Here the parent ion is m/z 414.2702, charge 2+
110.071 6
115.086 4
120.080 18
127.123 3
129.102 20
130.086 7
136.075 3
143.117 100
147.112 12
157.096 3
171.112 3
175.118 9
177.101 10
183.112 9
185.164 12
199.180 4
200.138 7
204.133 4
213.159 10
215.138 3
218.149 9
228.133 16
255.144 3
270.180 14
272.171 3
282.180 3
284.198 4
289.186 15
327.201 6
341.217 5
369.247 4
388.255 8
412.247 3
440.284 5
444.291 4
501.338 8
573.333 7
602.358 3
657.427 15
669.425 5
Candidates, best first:
1. [Carbamidomethyl]-IGVLVAAK (prob. 90%)
Modified residues: carbamidomethylation on the N-terminus | Chemical formula: C38H70N10O10 | Explained intensity: 72% | Bonds covered: 7 of 7 | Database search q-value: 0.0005 | Observed mass: 826.526 Da | Stretches of unproven order: none
Annotation:
143.117 → a1
129.102 → y1-H2O
228.133 → b2
657.427 → y7
289.186 → y3
270.180 → int. GVL
185.164 → int. VL-CO
147.112 → y1
213.159 → int. VL
218.149 → y2
388.255 → y4
501.338 → y5
130.086 → y1-NH3
200.138 → a2
327.201 → b3
440.284 → b4
369.247 → int. GVLV
284.198 → int. LVA
157.096 → int. GV
171.112 → b1

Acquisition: Enzymatic digestion was performed using trypsin. Spectra from Q Exactive HF, fragmentation method HCD.